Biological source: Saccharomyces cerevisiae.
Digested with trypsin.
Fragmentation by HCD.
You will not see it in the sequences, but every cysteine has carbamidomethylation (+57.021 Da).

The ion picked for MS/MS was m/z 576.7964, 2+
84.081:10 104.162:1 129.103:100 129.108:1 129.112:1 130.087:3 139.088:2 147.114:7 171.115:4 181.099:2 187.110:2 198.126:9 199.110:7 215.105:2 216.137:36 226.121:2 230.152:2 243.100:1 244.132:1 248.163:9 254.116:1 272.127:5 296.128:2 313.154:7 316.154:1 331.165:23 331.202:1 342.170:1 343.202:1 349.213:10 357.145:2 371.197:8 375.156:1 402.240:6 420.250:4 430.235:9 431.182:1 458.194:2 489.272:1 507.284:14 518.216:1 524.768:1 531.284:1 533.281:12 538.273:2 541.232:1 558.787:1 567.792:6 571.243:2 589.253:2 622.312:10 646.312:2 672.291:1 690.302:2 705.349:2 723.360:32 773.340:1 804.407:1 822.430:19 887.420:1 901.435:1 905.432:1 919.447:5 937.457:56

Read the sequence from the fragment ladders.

Converting the precursor at m/z 576.7964 (2+) to neutral mass gives 1151.578 Da.

The y ladder begins at 19.018 (water plus a proton) and is read from the C-terminus:
y1 147.114: +128.096 = K
y2 248.163: +101.049 = T
y3 349.213: +101.050 = T
y4 420.250: +71.037 = A
y5 507.284: +87.034 = S
y6 622.312: +115.028 = D
y7 723.360: +101.048 = T
y8 822.430: +99.070 = V
y9 937.457: +115.027 = D
Difference between MH+ and the last y ion: 215.13 = a gap that could be K + S

b series, read from the N-terminus, beginning at a proton (1.007):
b2 216.137: +215.130 = a gap that could be K + S
b3 331.165: +115.028 = D
b4 430.235: +99.070 = V
b5 531.284: +101.049 = T
b6 646.312: +115.028 = D
b(n) 905.432: +259.120 = a gap that could be K + M
Interval from the last b ion to the full peptide (MH+ less H2O): 229.14 = a gap that could be K + T

Putting the steps together: [215.130 Da]DVTDSATTK. This is not a full sequence.

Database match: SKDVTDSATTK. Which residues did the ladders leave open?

- SK: calculated 215.127, observed 215.130
Total: 1151.567 Da calculated, 1151.578 Da from the precursor.

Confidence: 99%
Interpreted peaks:
* 84.08 = immonium K-17
* 129.10 = y1-18
* 130.09 = y1-17
* 147.11 = y1
* 187.11 = internal-DV-28
* 198.13 = b2-18
* 199.11 = b2-17
* 215.11 = internal-DV
* 216.14 = b2
* 230.15 = y2-18
* 244.13 = internal-KD
* 248.16 = y2
* 313.15 = b3-18
* 316.15 = internal-DVT
* 331.17 = b3
* 331.20 = y3-18
* 343.20 = internal-KDV
* 349.21 = y3
* 375.16 = internal-TDSA
* 402.24 = y4-18
* 420.25 = y4
* 430.24 = b4
* 431.18 = internal-DVTD
* 489.27 = y5-18
* 507.28 = y5
* 524.77 = y10-17(2+)
* 531.28 = b5
* 533.28 = y10(2+)
* 567.79 = precursor-18(2+)
* 622.31 = y6
* 646.31 = b6
* 705.35 = y7-18
* 723.36 = y7
* 822.43 = y8
* 887.42 = b9-18
* 905.43 = b9
* 919.45 = y9-18
* 937.46 = y9